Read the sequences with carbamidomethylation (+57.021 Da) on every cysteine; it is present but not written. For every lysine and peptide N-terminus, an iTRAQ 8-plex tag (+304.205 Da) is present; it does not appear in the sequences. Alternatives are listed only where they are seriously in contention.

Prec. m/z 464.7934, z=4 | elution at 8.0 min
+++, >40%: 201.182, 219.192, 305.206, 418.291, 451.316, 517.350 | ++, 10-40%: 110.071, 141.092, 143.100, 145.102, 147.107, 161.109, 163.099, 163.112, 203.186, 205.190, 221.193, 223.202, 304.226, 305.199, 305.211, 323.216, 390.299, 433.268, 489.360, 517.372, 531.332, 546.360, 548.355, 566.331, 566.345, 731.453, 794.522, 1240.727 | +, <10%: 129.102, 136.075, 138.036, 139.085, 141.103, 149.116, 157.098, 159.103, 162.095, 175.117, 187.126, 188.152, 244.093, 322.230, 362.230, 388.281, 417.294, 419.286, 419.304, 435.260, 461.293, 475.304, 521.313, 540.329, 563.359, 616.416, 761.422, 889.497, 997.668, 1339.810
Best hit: LVVN[Deamidated]QNKK
Certainty: 0.75
Next best: LVVNQNKK with an M+1 precursor (0.25)
A deamidated peptide is hard to tell from a heavier isotope of the unmodified one.
Assignments, taking the likeliest candidate: whole tag 305.211; a1 390.299; b1 418.291; y1 451.316; a2 489.360; b2 517.372; y4^2 563.359; b3 616.416; b4 731.453; y3 997.668; y5 1240.727; y6 1339.810

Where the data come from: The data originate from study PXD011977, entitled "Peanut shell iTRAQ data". Taxonomy: Arachis hypogaea. Digestion of the proteins employed trypsin. Source instrument: TripleTOF 5600.